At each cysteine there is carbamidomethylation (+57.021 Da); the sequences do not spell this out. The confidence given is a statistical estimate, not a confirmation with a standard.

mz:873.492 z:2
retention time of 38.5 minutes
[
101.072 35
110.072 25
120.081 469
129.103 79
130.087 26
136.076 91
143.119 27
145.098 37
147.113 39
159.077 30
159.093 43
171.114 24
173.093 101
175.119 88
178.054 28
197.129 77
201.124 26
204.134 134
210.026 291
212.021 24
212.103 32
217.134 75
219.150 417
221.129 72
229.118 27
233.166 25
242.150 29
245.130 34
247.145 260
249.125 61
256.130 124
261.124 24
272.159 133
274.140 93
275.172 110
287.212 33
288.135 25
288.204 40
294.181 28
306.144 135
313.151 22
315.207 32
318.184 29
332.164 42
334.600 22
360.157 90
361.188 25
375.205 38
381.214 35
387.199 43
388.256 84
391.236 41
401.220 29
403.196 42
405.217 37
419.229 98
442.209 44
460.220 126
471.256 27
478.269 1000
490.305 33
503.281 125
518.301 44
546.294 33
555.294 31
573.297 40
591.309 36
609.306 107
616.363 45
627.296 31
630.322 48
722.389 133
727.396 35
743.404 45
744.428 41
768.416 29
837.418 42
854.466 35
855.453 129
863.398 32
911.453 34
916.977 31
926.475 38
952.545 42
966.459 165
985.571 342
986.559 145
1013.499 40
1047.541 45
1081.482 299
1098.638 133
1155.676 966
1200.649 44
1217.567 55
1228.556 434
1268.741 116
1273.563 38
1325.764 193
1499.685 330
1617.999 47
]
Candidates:
* TATFGIGILQQIDLAGK | 0.99
Mods: none | Molecular formula: C79H132N20O24 | Theoretical neutral mass: 1744.9723 Da | Share of listed intensity explained: 42% | Organism: Acanthamoeba castellanii
Annotation:
147.113: y1
204.134: y2
275.172: y3
388.256: y4
503.281: y5
616.363: y6
744.428: y7
985.571: y9
1098.638: y10
1155.676: y11
1268.741: y12
1325.764: y13
173.093: b2
274.140: b3
591.309: b6
129.103: y1-H2O
130.087: y1-NH3
727.396: y7-NH3
854.466: y8-H2O
855.453: y8-NH3
256.130: b3-H2O
403.196: b4-H2O
460.220: b5-H2O
573.297: b6-H2O
630.322: b7-H2O
743.404: b8-H2O
145.098: a2
242.150: internal LAG
288.135: internal TFG-H2O
306.144: internal TFG
375.205: internal FGIG
419.229: internal TFGI
101.072: imm(Q)
120.081: imm(F)
Probably co-isolated: FVTGLFDEDLMPSFK/2 at m/z 873.43, with b2 247.145, y2 294.181, y3 381.214, b4 405.217, y4 478.269, b5 518.301, y5 609.306, y6 722.389, y7 837.418, y8 966.459, y9 1081.482, y10 1228.556

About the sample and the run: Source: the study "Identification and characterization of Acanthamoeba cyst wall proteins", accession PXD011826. Derived from Acanthamoeba castellanii str. Neff. Experimental condition: strain: Neff; material: purified mature cyst walls. Digestion was done with trypsin.